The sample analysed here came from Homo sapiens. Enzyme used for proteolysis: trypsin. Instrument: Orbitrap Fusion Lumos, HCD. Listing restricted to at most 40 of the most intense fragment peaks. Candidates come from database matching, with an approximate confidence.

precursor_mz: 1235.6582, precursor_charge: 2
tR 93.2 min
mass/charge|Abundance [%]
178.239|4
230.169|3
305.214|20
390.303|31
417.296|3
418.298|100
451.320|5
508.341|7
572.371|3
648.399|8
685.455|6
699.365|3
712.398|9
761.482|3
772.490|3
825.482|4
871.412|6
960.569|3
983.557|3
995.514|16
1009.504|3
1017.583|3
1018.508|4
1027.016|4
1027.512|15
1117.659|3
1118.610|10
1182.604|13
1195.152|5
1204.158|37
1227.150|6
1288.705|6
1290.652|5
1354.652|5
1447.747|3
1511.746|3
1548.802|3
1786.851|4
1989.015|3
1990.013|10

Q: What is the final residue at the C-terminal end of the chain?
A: It is lysine (K).

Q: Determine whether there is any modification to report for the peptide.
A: Yep: a TMTpro tag on the N-terminus, oxidation on M18 and a TMTpro tag on K20.

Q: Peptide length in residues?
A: It contains 20 residues.

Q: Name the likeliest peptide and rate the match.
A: (tmtpro)-IPGISSTGVGDGGNELGM(ox)GK(tmtpro)
Match probability: 99%
Other possibilities: -

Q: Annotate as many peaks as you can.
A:
305.214  intact tag
390.303  a1
418.298  b1
451.320  y1
508.341  y2
572.371  b3
648.399  y4-CH4SO
685.455  b4
712.398  y4
761.482  y5-CH4SO
772.490  b5
825.482  y5
960.569  b7
1017.583  b8
1018.508  y19-NH3^2
1027.016  y19^2
1118.610  y9-CH4SO
1182.604  y9
1227.150  prec-NH3^2
1288.705  b11
1290.652  y11-CH4SO
1354.652  y11
1989.015  y19-CH4SO

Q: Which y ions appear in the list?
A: y1, y2, y4, y5, y9, y11 and y19.

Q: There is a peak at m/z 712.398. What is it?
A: The signal at m/z 712.398 corresponds to y4, namely the last 4 residues (GMGK), charge 1+.